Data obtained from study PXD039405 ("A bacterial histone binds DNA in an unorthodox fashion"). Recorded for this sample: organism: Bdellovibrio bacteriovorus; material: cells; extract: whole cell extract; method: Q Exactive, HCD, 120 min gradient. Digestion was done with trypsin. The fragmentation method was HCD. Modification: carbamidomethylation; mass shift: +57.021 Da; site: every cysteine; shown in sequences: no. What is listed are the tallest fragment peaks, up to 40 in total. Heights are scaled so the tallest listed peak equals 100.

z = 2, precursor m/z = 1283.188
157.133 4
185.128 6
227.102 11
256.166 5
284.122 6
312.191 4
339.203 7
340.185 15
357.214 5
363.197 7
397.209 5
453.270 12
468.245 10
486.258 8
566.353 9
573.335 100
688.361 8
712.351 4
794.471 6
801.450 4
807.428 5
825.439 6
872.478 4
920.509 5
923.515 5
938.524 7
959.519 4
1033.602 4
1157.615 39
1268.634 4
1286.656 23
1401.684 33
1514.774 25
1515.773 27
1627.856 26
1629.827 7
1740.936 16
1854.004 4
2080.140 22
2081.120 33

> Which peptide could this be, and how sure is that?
{"ALATEPEILLLDEPTSALDPISTR": 0.99}

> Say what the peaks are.
a2+	157.13
b2+	185.13
internal EP	227.10
b3+	256.17
b4-H2O+	339.20
internal PEI	340.19
b4+	357.21
y3+	363.20
internal ALDP	397.21
internal PEIL	453.27
b5-H2O+	468.25
b5+	486.26
internal PEILL	566.35
y5+	573.34
y6+	688.36
b7+	712.35
y7+	801.45
b8-H2O+	807.43
b8+	825.44
y8+	872.48
b9-H2O+	920.51
b9+	938.52
y9+	959.52
b10-H2O+	1033.60
y11+	1157.62
y12-H2O+	1268.63
y12+	1286.66
y13+	1401.68
y14+	1514.77
y14+ isotope	1515.77
y15+	1627.86
y16+	1740.94
y17+	1854.00
y19+	2080.14

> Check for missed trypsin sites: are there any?
Count: 0.

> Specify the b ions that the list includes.
b2, b3, b4, b5, b7, b8 and b9.